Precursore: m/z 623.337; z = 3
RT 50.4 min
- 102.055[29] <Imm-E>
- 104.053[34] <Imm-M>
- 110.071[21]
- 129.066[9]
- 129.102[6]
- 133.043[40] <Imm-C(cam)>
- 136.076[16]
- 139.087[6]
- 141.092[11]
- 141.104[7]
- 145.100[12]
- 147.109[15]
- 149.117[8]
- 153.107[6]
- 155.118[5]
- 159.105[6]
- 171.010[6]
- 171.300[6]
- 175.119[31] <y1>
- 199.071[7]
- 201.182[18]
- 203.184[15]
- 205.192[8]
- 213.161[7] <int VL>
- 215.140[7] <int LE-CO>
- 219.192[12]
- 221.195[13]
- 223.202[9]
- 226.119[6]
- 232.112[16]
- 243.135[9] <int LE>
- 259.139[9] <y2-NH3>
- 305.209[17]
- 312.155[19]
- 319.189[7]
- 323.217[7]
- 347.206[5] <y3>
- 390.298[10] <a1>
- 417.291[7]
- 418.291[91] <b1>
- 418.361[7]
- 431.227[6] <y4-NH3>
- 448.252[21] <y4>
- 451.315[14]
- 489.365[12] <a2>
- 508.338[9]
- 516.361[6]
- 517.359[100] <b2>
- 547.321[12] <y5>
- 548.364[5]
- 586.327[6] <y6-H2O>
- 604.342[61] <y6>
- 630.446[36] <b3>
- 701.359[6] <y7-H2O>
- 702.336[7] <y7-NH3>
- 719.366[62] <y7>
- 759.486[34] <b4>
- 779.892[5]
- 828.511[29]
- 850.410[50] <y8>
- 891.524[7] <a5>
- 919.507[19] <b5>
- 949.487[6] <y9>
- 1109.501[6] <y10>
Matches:
1. [+304.2054]-LVLEC[+57.0215]VMN[+0.9840]GVTATR, probability 0.99
Mods: an iTRAQ 8-plex tag on the N-terminus, carbamidomethylation on C5 and deamidation on N8
Formula: C72[13C]7H138N21[15N]O25S2
Share of listed intensity explained: 66%
Bonds covered: 12 of 13
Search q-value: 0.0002
Neutral mass: 1866.989 Da
Residues the ladder does not order: A12-T13

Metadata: The sample comes from Capra hircus. The sample: strain: Anhui white goat; material: ovary; itraq mix: prepubertal and pubertal ovaries. The enzyme used for digestion was trypsin. MS used: Q Exactive HF.